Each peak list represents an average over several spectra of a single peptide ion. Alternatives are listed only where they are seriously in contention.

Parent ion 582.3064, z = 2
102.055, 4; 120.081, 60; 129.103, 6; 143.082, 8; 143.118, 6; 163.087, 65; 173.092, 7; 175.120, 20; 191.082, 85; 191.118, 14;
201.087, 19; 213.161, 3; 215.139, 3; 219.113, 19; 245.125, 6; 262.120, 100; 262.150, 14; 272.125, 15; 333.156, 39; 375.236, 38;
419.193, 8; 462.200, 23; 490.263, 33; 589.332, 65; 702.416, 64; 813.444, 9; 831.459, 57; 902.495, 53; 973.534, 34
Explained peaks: 175.12 y1 | 262.15 y2 | 375.24 y3 | 490.26 y4 | 589.33 y5 | 702.42 y6 | 831.46 y7 | 973.53 y9 | 191.08 b1 | 262.12 b2 | 333.16 b3 | 462.20 b4 | 245.13 y2-NH3 | 813.44 y7-H2O | 163.09 a1 | 143.08 int(AA) | 173.09 int(AE-CO) | 201.09 int(AE) | 213.16 int(IV) | 272.13 int(AAE) | 102.06 E immonium | 120.08 F immonium
Putative IDs:
  [+43.0058]-FAAEIVDISR (very strong, 99%)
Modifications: carbamylation on the N-terminus | Formula: C51H82N14O17 | Intensity explained: 88% | Backbone bonds with an ion: 9 of 9 | Taxon: Escherichia coli

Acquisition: The analysed material came from Escherichia coli. Fragmentation type: HCD.